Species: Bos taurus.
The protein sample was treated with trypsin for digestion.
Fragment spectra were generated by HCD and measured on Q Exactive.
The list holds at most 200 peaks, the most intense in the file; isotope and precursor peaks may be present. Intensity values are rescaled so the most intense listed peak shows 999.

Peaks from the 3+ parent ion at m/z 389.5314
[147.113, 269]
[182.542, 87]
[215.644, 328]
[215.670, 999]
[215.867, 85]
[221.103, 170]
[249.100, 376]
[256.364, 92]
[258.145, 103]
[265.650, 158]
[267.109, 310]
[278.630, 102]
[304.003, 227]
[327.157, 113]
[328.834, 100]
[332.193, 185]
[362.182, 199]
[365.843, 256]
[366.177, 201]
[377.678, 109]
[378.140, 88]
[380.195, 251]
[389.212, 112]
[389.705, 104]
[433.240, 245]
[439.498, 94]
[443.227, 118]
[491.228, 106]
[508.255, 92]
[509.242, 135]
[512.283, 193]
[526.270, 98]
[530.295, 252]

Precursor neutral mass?
1165.572 Da, which is the difference m/z − 1.00728 multiplied by 3.

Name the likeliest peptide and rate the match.
#1 EHLEQPTGQK [99%]

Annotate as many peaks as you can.
y1 147.113
b2-H2O 249.100
y2-NH3 258.145
y5²⁺ 265.650
b2 267.109
y3 332.193
b3-H2O 362.182
b3 380.195
y4 433.240
b4-H2O 491.228
internal HLEQ 508.255
b4 509.242
y5-H2O 512.283
y5 530.295